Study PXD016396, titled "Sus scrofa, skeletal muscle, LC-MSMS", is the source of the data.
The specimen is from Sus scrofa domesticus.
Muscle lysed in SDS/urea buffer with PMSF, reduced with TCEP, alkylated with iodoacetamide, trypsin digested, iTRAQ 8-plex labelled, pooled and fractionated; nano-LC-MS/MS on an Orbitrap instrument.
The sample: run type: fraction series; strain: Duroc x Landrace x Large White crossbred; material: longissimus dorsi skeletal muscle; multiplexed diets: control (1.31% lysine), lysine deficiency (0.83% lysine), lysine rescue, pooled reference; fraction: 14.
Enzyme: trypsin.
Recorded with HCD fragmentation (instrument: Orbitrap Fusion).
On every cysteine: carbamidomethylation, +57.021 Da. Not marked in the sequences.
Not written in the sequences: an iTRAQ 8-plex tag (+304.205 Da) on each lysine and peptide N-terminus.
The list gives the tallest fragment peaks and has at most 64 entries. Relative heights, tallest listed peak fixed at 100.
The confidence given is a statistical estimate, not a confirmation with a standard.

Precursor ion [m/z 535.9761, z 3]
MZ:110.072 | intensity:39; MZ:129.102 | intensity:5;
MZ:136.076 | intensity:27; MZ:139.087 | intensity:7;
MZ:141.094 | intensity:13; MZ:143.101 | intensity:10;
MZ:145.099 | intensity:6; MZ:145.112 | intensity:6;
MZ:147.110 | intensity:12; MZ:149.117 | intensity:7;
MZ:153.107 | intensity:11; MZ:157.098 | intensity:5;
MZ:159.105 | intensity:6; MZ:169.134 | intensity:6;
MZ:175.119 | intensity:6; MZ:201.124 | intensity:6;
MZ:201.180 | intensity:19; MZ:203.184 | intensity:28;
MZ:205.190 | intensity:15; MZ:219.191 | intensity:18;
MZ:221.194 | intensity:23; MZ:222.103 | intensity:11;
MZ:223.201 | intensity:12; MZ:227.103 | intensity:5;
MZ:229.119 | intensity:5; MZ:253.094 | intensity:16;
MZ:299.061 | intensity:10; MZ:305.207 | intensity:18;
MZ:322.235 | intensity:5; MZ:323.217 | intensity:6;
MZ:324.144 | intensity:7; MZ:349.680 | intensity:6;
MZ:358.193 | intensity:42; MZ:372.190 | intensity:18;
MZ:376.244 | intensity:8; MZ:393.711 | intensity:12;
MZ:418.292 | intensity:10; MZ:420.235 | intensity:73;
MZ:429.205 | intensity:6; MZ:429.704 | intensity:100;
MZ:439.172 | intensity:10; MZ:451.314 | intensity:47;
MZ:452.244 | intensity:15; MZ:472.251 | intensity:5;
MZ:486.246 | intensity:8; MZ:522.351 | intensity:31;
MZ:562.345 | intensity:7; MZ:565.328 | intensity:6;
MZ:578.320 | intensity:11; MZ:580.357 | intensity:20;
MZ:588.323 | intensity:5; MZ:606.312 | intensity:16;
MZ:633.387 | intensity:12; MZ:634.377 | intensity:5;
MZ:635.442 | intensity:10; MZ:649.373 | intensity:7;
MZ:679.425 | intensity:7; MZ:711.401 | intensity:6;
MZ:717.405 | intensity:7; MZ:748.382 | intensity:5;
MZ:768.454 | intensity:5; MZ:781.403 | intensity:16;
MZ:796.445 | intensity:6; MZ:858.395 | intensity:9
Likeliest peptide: DWHDLIAK
Probability correct: 99%
Other contenders: none close
Modifications: only the fixed ones | Molecular formula: C60[13C]14H116N18[15N]2O19 | Calculated monoisotopic mass: 1604.9136 Da | Explained intensity: 40% | Backbone bonds with an ion: 7 of 7 | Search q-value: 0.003 | Precursor neutral mass: 1604.906 Da | Stretches of unproven order: none
Assigned peaks:
MZ:110.072 | intensity:39 | assignment:imm. H; MZ:129.102 | intensity:5 | assignment:n/a;
MZ:136.076 | intensity:27 | assignment:n/a; MZ:139.087 | intensity:7 | assignment:n/a;
MZ:141.094 | intensity:13 | assignment:n/a; MZ:143.101 | intensity:10 | assignment:n/a;
MZ:145.099 | intensity:6 | assignment:n/a; MZ:145.112 | intensity:6 | assignment:n/a;
MZ:147.110 | intensity:12 | assignment:n/a; MZ:149.117 | intensity:7 | assignment:n/a;
MZ:153.107 | intensity:11 | assignment:n/a; MZ:157.098 | intensity:5 | assignment:n/a;
MZ:159.105 | intensity:6 | assignment:n/a; MZ:169.134 | intensity:6 | assignment:n/a;
MZ:175.119 | intensity:6 | assignment:n/a; MZ:201.124 | intensity:6 | assignment:n/a;
MZ:201.180 | intensity:19 | assignment:n/a; MZ:203.184 | intensity:28 | assignment:n/a;
MZ:205.190 | intensity:15 | assignment:n/a; MZ:219.191 | intensity:18 | assignment:n/a;
MZ:221.194 | intensity:23 | assignment:n/a; MZ:222.103 | intensity:11 | assignment:n/a;
MZ:223.201 | intensity:12 | assignment:n/a; MZ:227.103 | intensity:5 | assignment:n/a;
MZ:229.119 | intensity:5 | assignment:n/a; MZ:253.094 | intensity:16 | assignment:n/a;
MZ:299.061 | intensity:10 | assignment:n/a; MZ:305.207 | intensity:18 | assignment:n/a;
MZ:322.235 | intensity:5 | assignment:n/a; MZ:323.217 | intensity:6 | assignment:n/a;
MZ:324.144 | intensity:7 | assignment:n/a; MZ:349.680 | intensity:6 | assignment:n/a;
MZ:358.193 | intensity:42 | assignment:n/a; MZ:372.190 | intensity:18 | assignment:b3²⁺;
MZ:376.244 | intensity:8 | assignment:n/a; MZ:393.711 | intensity:12 | assignment:n/a;
MZ:418.292 | intensity:10 | assignment:n/a; MZ:420.235 | intensity:73 | assignment:b1;
MZ:429.205 | intensity:6 | assignment:n/a; MZ:429.704 | intensity:100 | assignment:b4²⁺;
MZ:439.172 | intensity:10 | assignment:WHD internal; MZ:451.314 | intensity:47 | assignment:y1;
MZ:452.244 | intensity:15 | assignment:n/a; MZ:472.251 | intensity:5 | assignment:n/a;
MZ:486.246 | intensity:8 | assignment:b5²⁺; MZ:522.351 | intensity:31 | assignment:y2;
MZ:562.345 | intensity:7 | assignment:n/a; MZ:565.328 | intensity:6 | assignment:n/a;
MZ:578.320 | intensity:11 | assignment:a2; MZ:580.357 | intensity:20 | assignment:n/a;
MZ:588.323 | intensity:5 | assignment:n/a; MZ:606.312 | intensity:16 | assignment:b2;
MZ:633.387 | intensity:12 | assignment:n/a; MZ:634.377 | intensity:5 | assignment:n/a;
MZ:635.442 | intensity:10 | assignment:y3; MZ:649.373 | intensity:7 | assignment:n/a;
MZ:679.425 | intensity:7 | assignment:n/a; MZ:711.401 | intensity:6 | assignment:n/a;
MZ:717.405 | intensity:7 | assignment:n/a; MZ:748.382 | intensity:5 | assignment:n/a;
MZ:768.454 | intensity:5 | assignment:n/a; MZ:781.403 | intensity:16 | assignment:n/a;
MZ:796.445 | intensity:6 | assignment:n/a; MZ:858.395 | intensity:9 | assignment:b4